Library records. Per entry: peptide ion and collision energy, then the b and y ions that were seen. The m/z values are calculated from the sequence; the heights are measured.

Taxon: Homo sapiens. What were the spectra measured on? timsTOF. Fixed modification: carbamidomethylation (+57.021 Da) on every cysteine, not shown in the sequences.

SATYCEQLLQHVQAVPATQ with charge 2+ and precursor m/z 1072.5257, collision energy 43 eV
416.214	100	y4
423.187	26	b4
515.282	21	y5
586.320	22	y6
714.378	24	y7
813.446	15	y8
950.505	19	y9
953.403	24	b8
1066.487	14	b9
1078.564	30	y10
1191.648	16	y11

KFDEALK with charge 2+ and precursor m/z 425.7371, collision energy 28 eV
260.197	25	y2
331.234	15	y3
391.198	22	b3
460.277	8	y4
520.240	13	b4
575.304	76	y5
591.277	21	b5
704.361	6	b6
722.372	100	y6

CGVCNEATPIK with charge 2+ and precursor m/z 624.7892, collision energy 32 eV
218.059	100	b2
317.128	96	b3
357.250	93	y3
458.297	33	y4
477.158	32	b4
529.334	43	y5
591.201	48	b5
658.377	61	y6
720.244	30	b6
772.420	56	y7
791.281	25	b7
892.329	30	b8
932.451	97	y8
989.382	54	b9
1031.519	25	y9
1088.541	50	y10

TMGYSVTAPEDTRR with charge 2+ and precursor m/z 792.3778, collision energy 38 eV
432.268	61	y3
540.212	33	b5
547.295	100	y4
676.337	81	y5
773.390	92	y6
811.365	44	b8
844.427	52	y7
945.475	41	y8

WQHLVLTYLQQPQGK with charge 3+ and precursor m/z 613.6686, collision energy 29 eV
204.134	59	y2
315.145	55	b2
332.193	38	y3
343.185	41	y6^2+
429.246	56	y4
439.748	88	b7^2+
452.204	18	b3
481.259	47	y8^2+
521.279	47	b8^2+
557.304	41	y5
565.288	32	b4
641.851	30	b10^2+
664.357	21	b5
685.363	65	y6
705.880	65	b11^2+
777.441	50	b6
798.447	64	y7
846.946	100	b14^2+
878.488	29	b7
961.510	55	y8
1041.552	44	b8
1062.558	35	y9
1154.636	21	b9
1175.642	21	y10
1282.694	24	b10
1410.753	15	b11

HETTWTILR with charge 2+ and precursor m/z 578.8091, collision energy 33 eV
267.109	85	b2
368.156	78	b3
469.204	100	b4
502.335	83	y4
688.414	87	y5
789.462	35	y6
890.509	55	y7
1019.552	83	y8

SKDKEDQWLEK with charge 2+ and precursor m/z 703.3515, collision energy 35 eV
276.155	42	y2
459.256	28	b4
588.299	65	b5
703.326	24	b6
703.377	100	y5
818.404	27	y6
947.447	35	y7
1017.464	19	b8
1075.542	19	y8
1130.548	22	b9
1190.569	46	y9
1259.590	33	b10

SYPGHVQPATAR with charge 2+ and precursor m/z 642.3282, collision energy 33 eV
515.294	87	y5
542.236	52	b5
641.304	34	b6
643.352	100	y6
742.421	34	y7
769.363	16	b7
879.480	38	y8
936.501	38	y9
1033.554	60	y10

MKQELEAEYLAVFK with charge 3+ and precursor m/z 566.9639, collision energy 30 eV
393.250	62	y3
464.287	60	y4
517.244	53	b4
577.371	30	y5
630.328	71	b5
656.345	20	y11^2+
720.374	34	y12^2+
740.434	84	y6
759.371	31	b6
784.422	100	y13^2+
830.408	26	b7
869.477	34	y7
940.514	33	y8
959.450	44	b8
1122.514	40	b9